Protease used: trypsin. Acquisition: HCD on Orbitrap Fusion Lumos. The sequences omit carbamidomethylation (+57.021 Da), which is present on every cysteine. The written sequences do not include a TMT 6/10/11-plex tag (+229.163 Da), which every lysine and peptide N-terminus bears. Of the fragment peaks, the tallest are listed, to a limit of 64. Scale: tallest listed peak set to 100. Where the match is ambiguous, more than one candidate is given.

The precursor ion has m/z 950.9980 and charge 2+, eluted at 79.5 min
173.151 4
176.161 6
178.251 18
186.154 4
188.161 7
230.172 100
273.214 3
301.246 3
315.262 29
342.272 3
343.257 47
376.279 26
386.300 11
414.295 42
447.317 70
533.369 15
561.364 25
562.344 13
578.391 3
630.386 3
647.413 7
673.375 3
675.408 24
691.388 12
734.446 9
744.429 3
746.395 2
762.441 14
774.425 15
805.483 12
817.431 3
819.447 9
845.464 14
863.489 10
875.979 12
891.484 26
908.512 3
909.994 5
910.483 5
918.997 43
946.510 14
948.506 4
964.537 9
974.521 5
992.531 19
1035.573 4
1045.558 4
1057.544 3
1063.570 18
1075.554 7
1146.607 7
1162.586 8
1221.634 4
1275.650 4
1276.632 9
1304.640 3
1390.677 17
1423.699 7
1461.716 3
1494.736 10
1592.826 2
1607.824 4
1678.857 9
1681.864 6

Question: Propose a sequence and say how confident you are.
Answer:
* LAFNSETAM[Oxidation]EDAK 0.99

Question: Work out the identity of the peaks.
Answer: 376.279 -> y1 | 447.317 -> y2 | 562.344 -> y3 | 691.388 -> y4 | 343.257 -> b1 | 414.295 -> b2 | 561.364 -> b3 | 675.408 -> b4 | 762.441 -> b5 | 891.484 -> b6 | 992.531 -> b7 | 1063.570 -> b8 | 673.375 -> y4-18 | 774.425 -> y5-64 | 845.464 -> y6-64 | 946.510 -> y7-64 | 1075.554 -> y8-64 | 1162.586 -> y9-64 | 1276.632 -> y10-64 | 1423.699 -> y11-64 | 1494.736 -> y12-64 | 744.429 -> b5-18 | 974.521 -> b7-18 | 1045.558 -> b8-18 | 1146.607 -> b9-64 | 1275.650 -> b10-64 | 1390.677 -> b11-64 | 1461.716 -> b12-64 | 315.262 -> a1 | 386.300 -> a2 | 533.369 -> a3 | 647.413 -> a4 | 734.446 -> a5 | 863.489 -> a6 | 964.537 -> a7 | 1035.573 -> a8 | 918.997 -> parent-64^2+ | 230.172 -> tag ion

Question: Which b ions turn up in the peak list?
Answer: b1, b2, b3, b4, b5, b6, b7 and b8.

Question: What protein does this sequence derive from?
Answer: Carbon monoxide dehydrogenase (Dhaf_2798, B8FXA3), residues 385 to 397.

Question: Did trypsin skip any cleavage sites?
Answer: Zero.

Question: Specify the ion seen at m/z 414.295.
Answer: The annotation at m/z 414.295 is b2, which stands for the first 2 residues (LA), charge 1+.